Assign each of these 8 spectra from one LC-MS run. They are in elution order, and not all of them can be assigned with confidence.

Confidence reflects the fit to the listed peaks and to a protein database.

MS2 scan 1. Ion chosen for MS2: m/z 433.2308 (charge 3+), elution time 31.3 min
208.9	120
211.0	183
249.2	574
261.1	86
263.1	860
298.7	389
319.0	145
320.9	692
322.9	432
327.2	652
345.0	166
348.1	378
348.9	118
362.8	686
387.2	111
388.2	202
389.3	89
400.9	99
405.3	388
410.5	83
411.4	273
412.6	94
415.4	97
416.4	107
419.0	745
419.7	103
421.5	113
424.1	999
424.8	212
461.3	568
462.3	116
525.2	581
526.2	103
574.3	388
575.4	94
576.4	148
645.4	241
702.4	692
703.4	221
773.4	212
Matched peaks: 261.1 y(3), 348.1 y(4), 461.3 y(5), 574.3 y(6), 645.4 y(7), 702.4 y(8), 773.4 y(9), 387.2 y(9)^2+, 388.2 b(3), 525.2 b(4), 263.1 b(4)^2+, 298.7 b(5)^2+, 327.2 b(6)^2+, 362.8 b(7)^2+, 419.0 b(8)^2+, 576.4 b(12)^2+, 462.3 y(5) isotope, 526.2 b(4) isotope, 575.4 y(6) isotope, 703.4 y(8) isotope
Peptide call: [Carbamyl]-RMGHAGAIISGGK
How sure: 80%
Alternatives: other [20%]

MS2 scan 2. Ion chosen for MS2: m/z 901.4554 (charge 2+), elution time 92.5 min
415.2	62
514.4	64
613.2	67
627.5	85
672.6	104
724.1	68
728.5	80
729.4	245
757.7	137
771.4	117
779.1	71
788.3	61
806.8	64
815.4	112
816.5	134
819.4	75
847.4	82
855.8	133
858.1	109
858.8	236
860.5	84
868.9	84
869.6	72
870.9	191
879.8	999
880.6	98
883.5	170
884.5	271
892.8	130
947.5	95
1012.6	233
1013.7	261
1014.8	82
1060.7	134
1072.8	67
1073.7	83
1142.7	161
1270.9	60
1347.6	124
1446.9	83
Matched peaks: 672.6 y(6), 729.4 y(7), 816.5 y(8), 947.5 y(9), 1060.7 y(10), 1347.6 y(13), 1446.9 y(14), 724.1 y(14)^2+, 788.3 y(15)^2+, 613.2 b(6), 855.8 b(8), 1073.7 b(10), 779.1 y(15)-H2O^2+, 892.8 parent-H2O^2+
Peptide call: [Carbamidomethyl]-GIQVGTEIMSGPEADIK
How sure: 70%
Alternatives: other [30%]

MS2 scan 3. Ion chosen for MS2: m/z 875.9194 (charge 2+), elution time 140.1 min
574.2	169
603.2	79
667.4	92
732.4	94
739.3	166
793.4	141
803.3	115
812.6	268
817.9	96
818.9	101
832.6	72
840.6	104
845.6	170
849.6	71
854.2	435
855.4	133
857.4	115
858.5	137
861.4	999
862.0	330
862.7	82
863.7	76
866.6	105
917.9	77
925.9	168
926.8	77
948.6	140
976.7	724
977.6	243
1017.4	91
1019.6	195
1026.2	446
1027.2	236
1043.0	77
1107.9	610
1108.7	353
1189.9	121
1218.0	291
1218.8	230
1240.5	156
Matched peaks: 861.4 y(8), 948.6 y(9), 1019.6 y(10), 818.9 y(15)^2+, 603.2 b(5), 732.4 b(6), 803.3 b(7)
Peptide call: [Carbamyl]-ALDM[Oxidation]LEASPVQGFDAK
How sure: 40%
Alternatives: other [60%]

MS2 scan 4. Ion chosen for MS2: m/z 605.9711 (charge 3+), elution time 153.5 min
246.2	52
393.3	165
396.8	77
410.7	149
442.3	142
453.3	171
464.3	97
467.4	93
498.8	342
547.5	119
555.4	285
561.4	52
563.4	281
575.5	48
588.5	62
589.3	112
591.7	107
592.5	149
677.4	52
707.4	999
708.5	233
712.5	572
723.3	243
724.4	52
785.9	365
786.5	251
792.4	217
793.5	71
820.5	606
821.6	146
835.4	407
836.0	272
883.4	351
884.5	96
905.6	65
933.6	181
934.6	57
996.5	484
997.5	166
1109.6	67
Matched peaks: 246.2 y(2), 393.3 y(3), 464.3 y(4), 592.5 y(5), 707.4 y(6), 820.5 y(7), 410.7 y(7)^2+, 933.6 y(8), 467.4 y(8)^2+, 547.5 y(9)^2+, 723.3 b(5), 883.4 b(6), 442.3 b(6)^2+, 996.5 b(7), 498.8 b(7)^2+, 1109.6 b(8), 555.4 b(8)^2+, 712.5 b(11)^2+, 785.9 b(12)^2+, 835.4 b(13)^2+, 575.5 y(5)-NH3, 453.3 a(3), 708.5 y(6) isotope, 724.4 b(5) isotope, 821.6 y(7) isotope, 884.5 b(6) isotope, 934.6 y(8) isotope, 997.5 b(7) isotope
Peptide call: [Carbamidomethyl]-FFEEIC[Carbamidomethyl]LLDQAFVK
How sure: 65%
Alternatives: other [35%]

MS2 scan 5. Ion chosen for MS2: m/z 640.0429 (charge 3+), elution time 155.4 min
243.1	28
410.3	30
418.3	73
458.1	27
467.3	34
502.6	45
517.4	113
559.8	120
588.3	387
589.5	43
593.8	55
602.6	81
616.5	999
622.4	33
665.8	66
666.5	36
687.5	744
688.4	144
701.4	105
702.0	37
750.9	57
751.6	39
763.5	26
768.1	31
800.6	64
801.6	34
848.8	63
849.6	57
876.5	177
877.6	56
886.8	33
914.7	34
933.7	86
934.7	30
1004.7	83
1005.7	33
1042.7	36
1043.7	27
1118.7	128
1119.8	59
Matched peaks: 418.3 y(4), 517.4 y(5), 588.3 y(6), 687.5 y(7), 800.6 y(8), 914.7 y(9), 1042.7 y(11), 768.1 y(15)^2+, 763.5 b(7), 876.5 b(8), 933.7 b(9), 467.3 b(9)^2+, 1004.7 b(10), 1118.7 b(11), 559.8 b(11)^2+, 616.5 b(12)^2+, 701.4 b(14)^2+, 750.9 b(15)^2+, 886.8 b(18)^2+, 243.1 a(3), 589.5 y(6) isotope, 688.4 y(7) isotope, 934.7 b(9) isotope, 1005.7 b(10) isotope, 1043.7 y(11) isotope, 1119.8 b(11) isotope
Peptide call: [Carbamyl]-GVAILHEIGANIVAVTLGK
How sure: 80%
Alternatives: other [20%]

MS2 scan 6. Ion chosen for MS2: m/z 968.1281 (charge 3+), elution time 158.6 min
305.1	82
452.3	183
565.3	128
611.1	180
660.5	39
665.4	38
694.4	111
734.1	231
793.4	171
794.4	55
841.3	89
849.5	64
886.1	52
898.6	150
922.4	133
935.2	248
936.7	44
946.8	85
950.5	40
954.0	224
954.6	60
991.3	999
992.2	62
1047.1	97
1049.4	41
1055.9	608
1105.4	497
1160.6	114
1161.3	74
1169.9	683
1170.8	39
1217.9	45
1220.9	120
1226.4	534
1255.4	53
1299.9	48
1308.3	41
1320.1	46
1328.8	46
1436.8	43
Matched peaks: 665.4 y(6), 849.5 y(8), 936.7 y(9), 611.1 y(11)^2+, 660.5 y(12)^2+, 734.1 y(13)^2+, 841.3 y(15)^2+, 898.6 y(16)^2+, 991.3 y(18)^2+, 1055.9 y(19)^2+, 1105.4 y(20)^2+, 1169.9 y(21)^2+, 1226.4 y(22)^2+, 1299.9 y(23)^2+, 886.1 y(24)^3+, 935.2 y(25)^3+, 305.1 b(3), 452.3 b(4), 565.3 b(5), 694.4 b(6), 793.4 b(7), 922.4 b(8), 1436.8 b(13), 1160.6 y(21)-H2O^2+, 794.4 b(7) isotope
Peptide call: [Carbamyl]-GFGFIEVEGQDDVFVHFSAIQGEGFK
How sure: 90%
Monoisotopic mass: 2901.3610 Da; Precursor error: +0.5 ppm; Backbone bonds with an ion: 16 of 25; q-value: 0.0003

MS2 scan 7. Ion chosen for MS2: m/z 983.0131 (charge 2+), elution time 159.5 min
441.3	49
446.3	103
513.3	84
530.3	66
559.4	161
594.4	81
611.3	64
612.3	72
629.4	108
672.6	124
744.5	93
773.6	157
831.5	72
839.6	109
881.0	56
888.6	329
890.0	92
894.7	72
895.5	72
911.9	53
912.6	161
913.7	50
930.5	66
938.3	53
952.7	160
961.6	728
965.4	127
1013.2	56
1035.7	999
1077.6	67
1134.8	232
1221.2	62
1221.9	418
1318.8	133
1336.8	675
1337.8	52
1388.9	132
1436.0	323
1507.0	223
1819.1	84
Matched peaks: no ion series assigned
Peptide call: no confident match

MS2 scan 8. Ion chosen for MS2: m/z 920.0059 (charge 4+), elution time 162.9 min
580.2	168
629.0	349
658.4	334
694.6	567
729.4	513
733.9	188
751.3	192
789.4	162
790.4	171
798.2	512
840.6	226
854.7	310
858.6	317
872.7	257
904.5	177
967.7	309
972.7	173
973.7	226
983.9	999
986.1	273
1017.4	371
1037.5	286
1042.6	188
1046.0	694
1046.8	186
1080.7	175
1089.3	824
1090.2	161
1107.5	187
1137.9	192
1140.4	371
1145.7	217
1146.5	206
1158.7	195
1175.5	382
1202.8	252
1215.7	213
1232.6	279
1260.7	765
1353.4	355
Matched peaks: 658.4 y(6), 729.4 y(7), 858.6 y(8), 972.7 y(9), 1158.7 y(10), 1215.7 y(11), 798.2 y(14)^2+, 854.7 y(15)^2+, 967.7 y(17)^2+, 1017.4 y(18)^2+, 1046.0 y(19)^2+, 1089.3 y(20)^2+, 1145.7 y(21)^2+, 790.4 b(7), 904.5 b(8), 1175.5 b(11), 694.6 b(13)^2+, 872.7 b(17)^2+, 1042.6 b(20)^2+, 1353.4 b(25)^2+, 983.9 b(27)^3+
Peptide call: [Carbamyl]-YAGLDKVNPSSVILSGVLLLEHLGWNEAADLVIK
How sure: 75%
Alternatives: YAGLDK[Carbamyl]VNPSSVILSGVLLLEHLGWNEAADLVIK [10%]

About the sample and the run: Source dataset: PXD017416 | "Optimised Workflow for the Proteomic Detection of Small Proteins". Origin (species): Bacillus subtilis subsp. subtilis str. 168. Digestion enzyme: trypsin. The peptide ions were fragmented by CID. Low-resolution MS/MS; allow 0.5 m/z on fragment masses.